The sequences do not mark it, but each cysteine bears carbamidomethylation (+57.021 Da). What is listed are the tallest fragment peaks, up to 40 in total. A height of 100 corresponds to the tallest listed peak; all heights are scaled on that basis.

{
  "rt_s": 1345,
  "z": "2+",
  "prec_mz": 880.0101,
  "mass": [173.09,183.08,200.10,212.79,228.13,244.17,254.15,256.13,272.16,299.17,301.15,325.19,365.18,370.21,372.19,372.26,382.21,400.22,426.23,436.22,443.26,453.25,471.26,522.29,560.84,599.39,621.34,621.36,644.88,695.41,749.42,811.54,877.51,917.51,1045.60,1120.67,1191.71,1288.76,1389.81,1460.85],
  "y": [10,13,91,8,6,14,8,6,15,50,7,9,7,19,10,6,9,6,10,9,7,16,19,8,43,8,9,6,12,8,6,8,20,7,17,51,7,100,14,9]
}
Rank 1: AQVATPAPPDVIVQKPK (99%)
Calculated mass: 1758.0040 Da
Organism: Legionella pneumophila
Measured neutral mass: 1758.006 Da
Assigned peaks: 1288.76 = y(12) | 200.10 = b(2) | 1120.67 = y(10) | 299.17 = b(3) | 560.84 = y(10)++ | 370.21 = b(4) | 471.26 = b(5) | 453.25 = b(5)-H2O | 272.16 = internal VAT | 244.17 = y(2) | 1389.81 = y(13) | 183.08 = b(2)-NH3 | 644.88 = y(12)++ | 173.09 = internal AT | 1460.85 = y(14) | 621.34 = b(7)-H2O | 811.54 = y(7) | 254.15 = internal VAT-H2O | 695.41 = y(13)++ | 599.39 = y(5) | 522.29 = internal PPDVI | 1191.71 = y(11) | 443.26 = a(5) | 749.42 = b(15)-H2O++ | 400.22 = internal QVAT | 621.36 = internal PPDVIV | 372.26 = y(3) | 228.13 = internal QV

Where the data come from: Biological source: Legionella pneumophila. Proteolysis was carried out with trypsin. Instrument: Q Exactive, HCD.